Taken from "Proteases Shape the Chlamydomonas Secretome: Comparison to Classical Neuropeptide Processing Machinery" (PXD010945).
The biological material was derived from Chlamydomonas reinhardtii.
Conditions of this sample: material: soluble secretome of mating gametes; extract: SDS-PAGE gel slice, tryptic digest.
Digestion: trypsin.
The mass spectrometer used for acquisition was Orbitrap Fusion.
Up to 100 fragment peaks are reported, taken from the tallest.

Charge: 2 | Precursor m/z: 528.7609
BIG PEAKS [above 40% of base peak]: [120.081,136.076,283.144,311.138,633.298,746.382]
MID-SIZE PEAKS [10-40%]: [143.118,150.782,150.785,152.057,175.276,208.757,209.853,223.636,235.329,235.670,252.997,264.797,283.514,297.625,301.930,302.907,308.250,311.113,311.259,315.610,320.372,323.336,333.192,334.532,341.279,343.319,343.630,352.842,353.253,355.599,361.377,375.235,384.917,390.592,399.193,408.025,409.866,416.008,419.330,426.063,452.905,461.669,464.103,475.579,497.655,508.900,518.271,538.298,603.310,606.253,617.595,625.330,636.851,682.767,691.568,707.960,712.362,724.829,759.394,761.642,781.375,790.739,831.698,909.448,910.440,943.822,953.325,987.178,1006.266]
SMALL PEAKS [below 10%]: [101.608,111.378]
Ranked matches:
#1 FYIDGQWK 99%
Elemental formula: C52H69N11O13
Calculated monoisotopic mass: 1055.5076 Da
Precursor mass error: -0.4 ppm
Explained intensity: 31%
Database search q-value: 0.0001
From protein: NADP-dependent glyceraldehyde-3-phosphate dehydrogenase (CHLRE_12g556600v5, A0A2K3D5S6)
Position in protein: 19-26
Observed mass: 1055.507 Da
Residues the ladder does not order: G5-Q6, W7-K8
Fragment annotation: 333.192 [y2 +WK], 518.271 [y4 +GQ], 633.298 [y5 +D], 746.382 [y6 +I], 909.448 [y7 +Y], 311.138 [b2 +FY], 283.144 [a2], 120.081 [imm. F], 136.076 [imm. Y]